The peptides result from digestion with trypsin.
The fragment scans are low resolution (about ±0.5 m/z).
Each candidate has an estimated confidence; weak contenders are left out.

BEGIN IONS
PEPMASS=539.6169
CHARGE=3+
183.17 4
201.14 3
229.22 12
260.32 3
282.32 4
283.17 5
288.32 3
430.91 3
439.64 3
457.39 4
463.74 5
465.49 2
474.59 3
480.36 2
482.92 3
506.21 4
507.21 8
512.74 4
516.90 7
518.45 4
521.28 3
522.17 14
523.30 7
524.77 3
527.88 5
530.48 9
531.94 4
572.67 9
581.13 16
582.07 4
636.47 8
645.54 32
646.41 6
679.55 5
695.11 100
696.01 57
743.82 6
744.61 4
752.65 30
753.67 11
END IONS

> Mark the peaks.
a2 at 201.14, b2 at 229.22, y2 at 260.32, b4 at 457.39, y8^2 at 516.90, y9^2 at 581.13, y10^2 at 645.54, b11^2 at 679.55, y11^2 at 695.11, y12^2 at 752.65

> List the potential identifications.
{"LDVEQFIVHM(ox)EIK": "99%"}

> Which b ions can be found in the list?
b2, b4 and b11.

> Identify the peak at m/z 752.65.
You are looking at y12^2 at m/z 752.65, which corresponds to the last 12 residues (DVEQFIVHMEIK), charge 2+.

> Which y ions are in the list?
y2, y8, y9, y10, y11 and y12.

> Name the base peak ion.
At m/z 695.11 the ion is y11^2, which denotes the last 11 residues (VEQFIVHMEIK), charge 2+.